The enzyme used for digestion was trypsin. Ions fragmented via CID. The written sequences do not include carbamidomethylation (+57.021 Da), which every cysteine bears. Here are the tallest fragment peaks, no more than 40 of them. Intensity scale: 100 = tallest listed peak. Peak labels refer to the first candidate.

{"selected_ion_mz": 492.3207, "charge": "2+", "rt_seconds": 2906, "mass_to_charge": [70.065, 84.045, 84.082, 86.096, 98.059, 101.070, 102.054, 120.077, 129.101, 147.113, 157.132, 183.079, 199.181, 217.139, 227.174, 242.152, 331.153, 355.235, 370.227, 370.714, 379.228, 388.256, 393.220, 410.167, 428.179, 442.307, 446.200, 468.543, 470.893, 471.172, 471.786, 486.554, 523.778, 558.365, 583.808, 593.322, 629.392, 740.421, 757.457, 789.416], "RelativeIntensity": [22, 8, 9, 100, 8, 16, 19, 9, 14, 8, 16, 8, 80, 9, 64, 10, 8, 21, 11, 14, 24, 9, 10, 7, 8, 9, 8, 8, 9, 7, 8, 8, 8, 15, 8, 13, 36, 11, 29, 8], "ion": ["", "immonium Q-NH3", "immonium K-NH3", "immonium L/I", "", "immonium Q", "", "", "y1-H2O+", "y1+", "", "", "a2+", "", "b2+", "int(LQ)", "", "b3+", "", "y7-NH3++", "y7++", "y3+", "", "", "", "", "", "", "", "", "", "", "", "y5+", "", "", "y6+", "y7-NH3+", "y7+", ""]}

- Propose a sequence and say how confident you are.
  LLQAGLIQK (confidence 0.99)

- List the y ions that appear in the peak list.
  y1, y3, y5, y6 and y7.

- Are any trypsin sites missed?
  None.

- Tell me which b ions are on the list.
  b2 and b3.